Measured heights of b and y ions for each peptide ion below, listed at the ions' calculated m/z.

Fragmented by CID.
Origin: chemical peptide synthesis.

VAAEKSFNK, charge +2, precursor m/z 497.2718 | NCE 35
147.1128 (28) y_1; 171.1128 (115) b_2; 242.1499 (87) b_3;
250.1474 (5) b_5++; 261.1557 (93) y_2; 293.6634 (2) b_6++;
312.1792 (14) y_5++; 367.1976 (21) b_7++; 371.1925 (52) b_4;
376.7005 (46) y_6++; 408.2242 (57) y_3; 412.2191 (999) y_7++;
447.7376 (549) y_8++; 586.3195 (27) b_6; 623.3511 (201) y_5;
733.3879 (29) b_7; 752.3937 (222) y_6; 823.4308 (460) y_7;
847.4308 (135) b_8; 894.4680 (70) y_8

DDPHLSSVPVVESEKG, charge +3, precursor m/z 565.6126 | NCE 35
167.0921 (1) y_3++; 204.1343 (16) y_2; 231.0612 (9) b_2;
233.0901 (4) b_4++; 275.1294 (13) y_5++; 324.6636 (34) y_6++;
328.1139 (97) b_3; 333.1481 (19) b_6++; 333.1768 (19) y_3;
374.1978 (12) y_7++; 420.2089 (75) y_4; 422.7242 (999) y_8++;
426.1983 (189) b_8++; 465.1729 (53) b_4; 472.2584 (121) y_9++;
474.7247 (131) b_9++; 515.7744 (40) y_10++; 524.2589 (118) b_10++;
549.2515 (145) y_5; 559.2904 (26) y_11++; 578.2569 (9) b_5;
638.3144 (50) b_12++; 648.3199 (154) y_6; 665.2889 (27) b_6;
681.8304 (36) b_13++; 684.3619 (16) y_13++; 732.8883 (58) y_14++;
746.3517 (68) b_14++; 747.3883 (60) y_7; 752.3210 (25) b_7;
790.4017 (5) y_15++; 810.3992 (53) b_15++; 844.4411 (243) y_8;
851.3893 (421) b_8; 943.5095 (10) y_9; 948.4421 (1) b_9;
1030.5415 (3) y_10; 1047.5105 (29) b_10; 1146.5790 (2) b_11

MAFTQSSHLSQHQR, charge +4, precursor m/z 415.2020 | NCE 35
147.4170 (13) y_3+++; 152.0924 (2) y_2++; 175.1190 (559) y_1;
190.1032 (2) y_4+++; 203.0849 (500) b_2; 219.1139 (81) y_5+++;
220.6219 (15) y_3++; 302.4949 (43) y_7+++; 303.1775 (75) y_2;
328.1672 (80) y_5++; 331.5055 (24) y_8+++; 350.1533 (101) b_3;
360.5162 (72) y_9+++; 436.8849 (999) y_11+++; 440.2365 (67) y_3;
445.6949 (19) b_8++; 451.2010 (26) b_4; 452.5435 (33) b_12+++;
453.2386 (140) y_7++; 495.2297 (40) b_13+++; 496.7547 (138) y_8++;
502.2369 (38) b_9++; 540.2707 (465) y_9++; 545.7529 (18) b_10++;
568.2950 (21) y_4; 579.2595 (15) b_5; 604.3000 (746) y_10++;
609.7822 (4) b_11++; 654.8238 (937) y_11++; 655.3270 (937) y_5;
666.2916 (9) b_6; 678.3117 (3) b_12++; 728.3580 (16) y_12++;
742.3410 (26) b_13++; 753.3236 (1) b_7; 768.4111 (8) y_6;
890.3825 (1) b_8; 905.4700 (3) y_7; 1090.4987 (1) b_10

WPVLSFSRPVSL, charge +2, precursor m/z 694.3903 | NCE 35
219.1339 (25) y_2; 284.1393 (80) b_2; 318.2024 (5) y_3;
383.2078 (339) b_3; 403.2320 (9) y_7++; 415.2551 (115) y_4;
487.2664 (16) b_8++; 496.2918 (156) b_4; 503.2900 (17) y_9++;
535.7927 (37) b_9++; 552.8242 (13) y_10++; 571.3562 (185) y_5;
583.3239 (98) b_5; 585.3269 (118) b_10++; 601.3506 (318) y_11++;
628.8430 (264) b_11++; 658.3882 (573) y_6; 730.3923 (56) b_6;
805.4567 (763) y_7; 817.4243 (22) b_7; 892.4887 (999) y_8;
973.5254 (154) b_8; 1005.5728 (753) y_9; 1070.5781 (9) b_9;
1104.6411 (346) y_10; 1169.6466 (27) b_10; 1201.6940 (202) y_11;
1256.6786 (20) b_11

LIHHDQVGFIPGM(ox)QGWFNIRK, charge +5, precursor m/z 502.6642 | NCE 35
147.1128 (1) y_1; 167.7693 (1) b_4+++; 206.1116 (1) b_5+++;
226.4746 (2) y_5+++; 227.1754 (6) b_2; 251.1503 (2) b_4++;
281.8206 (1) b_7+++; 288.5011 (2) y_6+++; 303.2139 (5) y_2;
308.6637 (1) b_5++; 339.2083 (2) y_5++; 349.8505 (8) b_9+++;
350.1944 (8) y_8+++; 364.2343 (3) b_3; 387.5452 (5) b_10+++;
399.2062 (22) y_9+++; 416.2980 (4) y_3; 418.2134 (7) y_10+++;
419.8961 (16) b_11+++; 422.2272 (7) b_7++; 432.2480 (9) y_6++;
438.9033 (21) b_12+++; 450.5643 (999) y_11+++; 450.7379 (999) b_8++;
460.7587 (55) y_7++; 488.2590 (116) y_12+++; 524.2722 (361) b_9++;
524.7880 (467) y_8++; 530.3409 (9) y_4; 530.6013 (9) b_14+++;
537.2818 (1) y_13+++; 549.6085 (6) b_15+++; 556.2889 (2) y_14+++;
580.8142 (257) b_10++; 589.3117 (3) y_15+++; 598.3057 (63) y_9++;
611.6349 (3) b_16+++; 616.3202 (4) b_5; 626.8164 (71) y_10++;
629.3406 (2) b_11++; 631.9979 (3) y_16+++; 657.8513 (31) b_12++;
660.6577 (3) b_17+++; 675.3428 (536) y_11++; 677.4093 (13) y_5;
698.6720 (3) b_18+++; 716.0266 (3) y_18+++; 731.3690 (7) b_13++;
736.3667 (1) b_19+++; 744.3787 (3) b_6; 761.7128 (3) y_19+++;
788.4004 (1) b_20+++; 795.3983 (2) b_14++; 799.4075 (1) y_20+++;
805.4190 (1) y_13++; 823.9090 (1) b_15++; 843.4471 (2) b_7;
863.4886 (1) y_6; 883.4640 (1) y_15++; 900.4686 (4) b_8;
920.5101 (1) y_7; 1047.5044 (14) b_18++; 1047.5370 (14) b_9;
1048.5687 (10) y_8; 1160.6211 (1) b_10